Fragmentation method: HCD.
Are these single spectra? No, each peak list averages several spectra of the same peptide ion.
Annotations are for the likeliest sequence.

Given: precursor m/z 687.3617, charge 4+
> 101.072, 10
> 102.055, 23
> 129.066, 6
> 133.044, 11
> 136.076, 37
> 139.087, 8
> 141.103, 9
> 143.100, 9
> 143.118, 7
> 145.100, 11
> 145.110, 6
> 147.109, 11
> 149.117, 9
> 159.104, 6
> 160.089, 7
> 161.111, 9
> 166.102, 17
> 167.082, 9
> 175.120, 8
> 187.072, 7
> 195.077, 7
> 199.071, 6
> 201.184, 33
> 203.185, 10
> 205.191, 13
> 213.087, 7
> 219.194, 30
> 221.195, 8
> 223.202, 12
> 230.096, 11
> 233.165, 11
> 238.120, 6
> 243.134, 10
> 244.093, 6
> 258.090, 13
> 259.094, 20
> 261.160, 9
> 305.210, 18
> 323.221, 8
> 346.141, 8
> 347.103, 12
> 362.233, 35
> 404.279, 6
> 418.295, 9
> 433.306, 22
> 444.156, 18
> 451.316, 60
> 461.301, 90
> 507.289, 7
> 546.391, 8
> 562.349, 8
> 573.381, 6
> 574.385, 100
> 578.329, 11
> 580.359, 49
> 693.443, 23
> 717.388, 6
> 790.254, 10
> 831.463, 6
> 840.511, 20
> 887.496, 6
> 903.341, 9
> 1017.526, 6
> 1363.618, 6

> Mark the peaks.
{"451.316": "y1 +K[iTRAQ8plex]", "580.359": "y2 +E", "693.443": "y3 +L", "840.511": "y4 +F", "362.233": "b1 +[iTRAQ8plex]-G", "461.301": "b2 +V", "574.385": "b3 +L", "831.463": "b5 +PC[Carbamidomethyl]", "1017.526": "b7 +AD", "1363.618": "b10 +C[Carbamidomethyl]EG", "562.349": "y2-H2O", "433.306": "a2", "546.391": "a3", "187.072": "int AD", "230.096": "int PC[Carbamidomethyl]-CO", "233.165": "int LF-CO", "243.134": "int IE", "258.090": "int PC[Carbamidomethyl]", "261.160": "int LF", "347.103": "int C[Carbamidomethyl]AD", "444.156": "int PC[Carbamidomethyl]AD", "102.055": "immonium E", "133.044": "immonium C(cam)", "305.210": "tag ion"}

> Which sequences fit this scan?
{"[iTRAQ8plex]-GVLPC[Carbamidomethyl]ADC[Carbamidomethyl]EGIETSLFLEK[iTRAQ8plex]": 0.99}